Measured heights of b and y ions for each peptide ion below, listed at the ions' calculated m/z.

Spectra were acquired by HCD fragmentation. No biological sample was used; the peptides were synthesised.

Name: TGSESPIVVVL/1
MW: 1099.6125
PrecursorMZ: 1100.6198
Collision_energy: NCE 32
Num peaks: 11
159.076 3 b2
231.170 7 y2
246.108 9 b3
375.151 15 b4
462.183 43 b5
559.236 37 b6
639.444 10 y6
672.320 69 b7
771.388 100 b8
870.457 54 b9
969.525 9 b10

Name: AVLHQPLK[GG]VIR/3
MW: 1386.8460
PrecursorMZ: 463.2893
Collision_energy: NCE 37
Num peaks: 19
171.113 24 b2
175.119 39 y1
275.161 3 b5(2+)
284.197 2 b3
288.203 27 y2
387.271 59 y3
420.277 5 y6(2+)
421.256 16 b4
501.298 2 b8(2+)
549.314 41 b5
552.835 8 y8(2+)
609.378 2 y9(2+)
629.409 55 y4
646.367 4 b6
742.493 12 y5
759.451 5 b7
839.546 100 y6
967.605 39 y7
1104.664 2 y8

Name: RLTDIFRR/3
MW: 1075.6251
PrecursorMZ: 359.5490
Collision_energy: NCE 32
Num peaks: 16
175.119 100 y1
239.648 6 y3(2+)
270.192 9 b2
296.190 85 y4(2+)
331.220 3 y2
353.703 2 y5(2+)
371.240 9 b3
404.227 8 y6(2+)
451.764 3 b7(2+)
460.769 26 y7(2+)
478.288 10 y3
486.267 85 b4
591.373 3 y4
599.351 5 b5
706.399 2 y5
746.420 3 b6

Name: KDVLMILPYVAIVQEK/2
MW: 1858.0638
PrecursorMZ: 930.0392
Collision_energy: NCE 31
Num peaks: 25
147.113 3 y1
244.129 21 b2
276.155 9 y2
343.198 18 b3
404.214 13 y3
456.282 19 b4
503.282 24 y4
586.841 2 b10(2+)
587.322 29 b5
616.366 12 y5
622.360 2 b11(2+)
687.404 18 y6
700.406 43 b6
786.472 6 y7
813.490 36 b7
949.535 3 y8
1046.588 100 y9
1073.606 3 b9
1159.672 43 y10
1172.675 3 b10
1243.712 9 b11
1272.756 26 y11
1403.797 15 y12
1455.864 2 b13
1516.881 8 y13

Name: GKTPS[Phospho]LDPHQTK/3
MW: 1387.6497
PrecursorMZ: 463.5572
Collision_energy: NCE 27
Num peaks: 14
147.113 7 y1
186.124 22 b2
248.160 1 y2
257.143 3 y4(2+)
287.171 9 b3
305.669 100 y5(2+)
363.182 2 y6(2+)
376.219 4 y3
513.278 10 y4
551.750 4 y9(2+)
602.274 7 y10(2+)
610.331 17 y5
725.358 2 y6
779.333 7 b7

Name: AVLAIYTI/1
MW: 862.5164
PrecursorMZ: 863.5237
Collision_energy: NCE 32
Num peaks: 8
171.113 11 b2
233.150 9 y2
284.197 68 b3
355.234 100 b4
396.213 4 y3
468.318 16 b5
631.381 3 b6
732.429 1 b7

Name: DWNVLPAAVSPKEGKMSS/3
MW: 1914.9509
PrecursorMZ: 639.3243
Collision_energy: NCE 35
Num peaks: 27
106.050 29 y1
193.082 22 y2
302.114 81 b2
324.122 5 y3
416.156 52 b3
432.218 5 y8(2+)
452.217 2 y4
475.734 4 y9(2+)
509.239 6 y5
515.225 19 b4
525.268 2 y10(2+)
560.787 9 y11(2+)
596.306 10 y12(2+)
628.309 2 b5
638.281 2 y6
639.846 28 b12(2+)
644.832 100 y13(2+)
701.374 34 y14(2+)
750.908 4 y15(2+)
766.376 5 y7
807.930 3 y16(2+)
863.429 21 y8
950.461 25 y9
1049.530 8 y10
1120.567 10 y11
1191.604 7 y12
1288.657 13 y13

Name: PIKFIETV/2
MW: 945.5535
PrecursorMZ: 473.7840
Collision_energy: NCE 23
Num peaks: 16
118.086 19 y1
211.144 29 b2
219.134 100 y2
339.239 14 b3
348.177 8 y3
364.721 9 b6(2+)
368.716 6 y6(2+)
415.245 86 b7(2+)
425.258 14 y7(2+)
486.307 12 b4
599.392 22 b5
608.329 13 y5
728.434 82 b6
736.424 100 y6
829.482 39 b7
849.508 31 y7

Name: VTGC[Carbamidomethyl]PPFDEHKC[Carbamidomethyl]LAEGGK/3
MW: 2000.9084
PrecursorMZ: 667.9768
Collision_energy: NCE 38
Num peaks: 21
147.113 29 y1
201.123 53 b2
204.134 26 y2
258.145 2 b3
261.156 60 y3
390.198 28 y4
418.175 2 b4
461.235 29 y5
500.256 8 y9(2+)
574.320 13 y6
622.290 8 y11(2+)
695.825 12 y12(2+)
734.350 34 y7
744.351 61 y13(2+)
792.877 100 y14(2+)
862.445 25 y8
999.504 19 y9
1128.547 9 y10
1243.574 11 y11
1390.642 4 y12
1487.695 10 y13

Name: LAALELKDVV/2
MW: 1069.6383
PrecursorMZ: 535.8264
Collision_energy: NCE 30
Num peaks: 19
118.086 35 y1
185.128 100 b2
217.155 5 y2
256.166 53 b3
369.250 7 b4
408.247 4 y7(2+)
427.753 8 b8(2+)
443.766 2 y8(2+)
460.277 17 y4
498.292 9 b5
573.361 26 y5
611.376 3 b6
702.403 37 y6
739.471 3 b7
815.487 24 y7
854.498 35 b8
886.524 38 y8
953.567 19 b9
957.562 16 y9

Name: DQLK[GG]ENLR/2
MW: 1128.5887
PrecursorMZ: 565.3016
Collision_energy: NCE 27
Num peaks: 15
175.119 14 y1
244.093 100 b2
288.203 8 y2
357.177 18 b3
387.217 6 y5(2+)
402.246 19 y3
443.759 51 y6(2+)
507.788 10 y7(2+)
531.289 68 y4
599.315 12 b4
728.357 4 b5
773.426 89 y5
842.400 2 b6
886.510 85 y6
955.484 5 b7

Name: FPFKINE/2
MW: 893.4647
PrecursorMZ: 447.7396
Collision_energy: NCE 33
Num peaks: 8
148.060 2 y1
245.128 29 b2
262.103 1 y2
374.205 100 y6(2+)
392.197 2 b3
503.282 38 y4
650.351 81 y5
747.404 36 y6

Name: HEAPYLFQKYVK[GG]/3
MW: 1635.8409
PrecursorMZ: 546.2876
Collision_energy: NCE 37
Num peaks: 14
261.156 38 y1
267.109 63 b2
338.146 66 b3
360.224 14 y2
435.199 16 b4
523.287 10 y3
598.262 100 b5
639.319 8 b10(2+)
651.382 13 y4
711.346 52 b6
779.441 9 y5
858.414 11 b7
926.509 7 y6
986.473 11 b8